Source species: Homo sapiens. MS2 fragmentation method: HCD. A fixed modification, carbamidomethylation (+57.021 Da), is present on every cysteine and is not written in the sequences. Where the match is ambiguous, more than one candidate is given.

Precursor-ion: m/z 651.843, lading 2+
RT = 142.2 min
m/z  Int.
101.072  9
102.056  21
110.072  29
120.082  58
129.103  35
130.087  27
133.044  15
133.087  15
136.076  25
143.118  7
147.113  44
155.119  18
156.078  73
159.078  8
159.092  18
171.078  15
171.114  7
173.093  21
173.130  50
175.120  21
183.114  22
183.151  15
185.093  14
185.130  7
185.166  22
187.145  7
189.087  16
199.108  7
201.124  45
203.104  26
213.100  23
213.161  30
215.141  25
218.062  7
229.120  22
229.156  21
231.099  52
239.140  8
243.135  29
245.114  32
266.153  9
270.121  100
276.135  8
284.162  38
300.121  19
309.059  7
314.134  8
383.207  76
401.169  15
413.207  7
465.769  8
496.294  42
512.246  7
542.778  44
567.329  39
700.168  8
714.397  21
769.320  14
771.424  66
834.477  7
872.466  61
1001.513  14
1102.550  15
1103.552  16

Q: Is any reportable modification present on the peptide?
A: No, nothing to report.

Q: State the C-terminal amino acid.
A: It is histidine (H).

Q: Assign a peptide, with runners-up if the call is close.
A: LSTETGFALLGGH
Est. probability: 99%

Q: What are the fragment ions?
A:
102.056 → immonium E
110.072 → immonium H
120.082 → immonium F
143.118 → internal-LG-CO
156.078 → y1+
159.078 → internal-TG
171.078 → internal-ST-H2O
171.114 → internal-LG
173.130 → a2+
183.114 → b2-H2O+
185.130 → internal-AL
189.087 → internal-ST
201.124 → b2+
203.104 → internal-TE-CO
213.100 → y2+
231.099 → internal-TE
270.121 → y3+
276.135 → internal-GFA
284.162 → b3-H2O+
383.207 → y4+
413.207 → b4-H2O+
496.294 → y5+
542.778 → y11-H2O++
567.329 → y6+
714.397 → y7+
771.424 → y8+
872.466 → y9+
1001.513 → y10+
1102.550 → y11+
1103.552 → y11+ 13C

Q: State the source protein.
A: Ornithine transcarbamylase, mitochondrial (OTC, P00480), residues 95 to 107.

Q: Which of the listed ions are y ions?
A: y1, y2, y3, y4, y5, y6, y7, y8, y9, y10 and y11.

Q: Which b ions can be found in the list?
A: b2.

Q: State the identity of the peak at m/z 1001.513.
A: The peak at m/z 1001.513 is the ion y10+, which here means the last 10 residues (ETGFALLGGH), charge 1+.